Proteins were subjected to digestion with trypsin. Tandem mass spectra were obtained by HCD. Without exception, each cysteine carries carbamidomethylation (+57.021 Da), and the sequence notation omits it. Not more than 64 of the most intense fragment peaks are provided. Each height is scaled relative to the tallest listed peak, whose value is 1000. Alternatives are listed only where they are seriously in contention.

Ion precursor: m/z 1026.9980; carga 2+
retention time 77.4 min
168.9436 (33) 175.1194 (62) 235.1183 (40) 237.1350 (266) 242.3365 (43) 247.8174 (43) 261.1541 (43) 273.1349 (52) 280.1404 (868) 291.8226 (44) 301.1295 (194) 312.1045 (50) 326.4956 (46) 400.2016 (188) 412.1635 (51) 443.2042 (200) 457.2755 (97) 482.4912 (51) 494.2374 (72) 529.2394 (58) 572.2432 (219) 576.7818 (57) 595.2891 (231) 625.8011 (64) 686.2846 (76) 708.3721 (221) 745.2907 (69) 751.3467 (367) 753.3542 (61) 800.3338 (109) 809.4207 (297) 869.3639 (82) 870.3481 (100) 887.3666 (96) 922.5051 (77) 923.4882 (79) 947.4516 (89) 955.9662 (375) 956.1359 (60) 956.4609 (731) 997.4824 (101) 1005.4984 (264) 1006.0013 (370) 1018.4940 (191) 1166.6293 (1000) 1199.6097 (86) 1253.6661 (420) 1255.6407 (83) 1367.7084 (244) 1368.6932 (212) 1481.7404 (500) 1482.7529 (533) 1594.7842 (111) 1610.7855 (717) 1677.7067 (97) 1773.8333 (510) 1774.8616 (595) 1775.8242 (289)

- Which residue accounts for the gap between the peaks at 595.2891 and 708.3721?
  The observed gap, 113.0830, agrees with the residue mass of leucine or isoleucine (L/I), 113.0841.

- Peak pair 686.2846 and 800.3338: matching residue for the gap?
  Measured gap 114.0492 versus residue mass 114.0429: a match to asparagine (N).

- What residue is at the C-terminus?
  Arginine (R)

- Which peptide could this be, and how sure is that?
  [+43.0058]-VHYENNSPFLTITSMTR 99%

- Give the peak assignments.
  y1 175.1194
internal-HY-28 273.1349
b2 280.1404
internal-HY 301.1295
b3 443.2042
y4 494.2374
b4 572.2432
y5 595.2891
b5 686.2846
y6 708.3721
b6 800.3338
y7 809.4207
b7-18 869.3639
b7-17 870.3481
b7 887.3666
y8 922.5051
y16-17(2+) 947.4516
y16(2+) 955.9662
y16(2+) 13C 956.4609
parent-17(2+) 1018.4940
y10 1166.6293
y11 1253.6661
y12 1367.7084
y13 1481.7404
y13 13C 1482.7529
y14 1610.7855
y15 1773.8333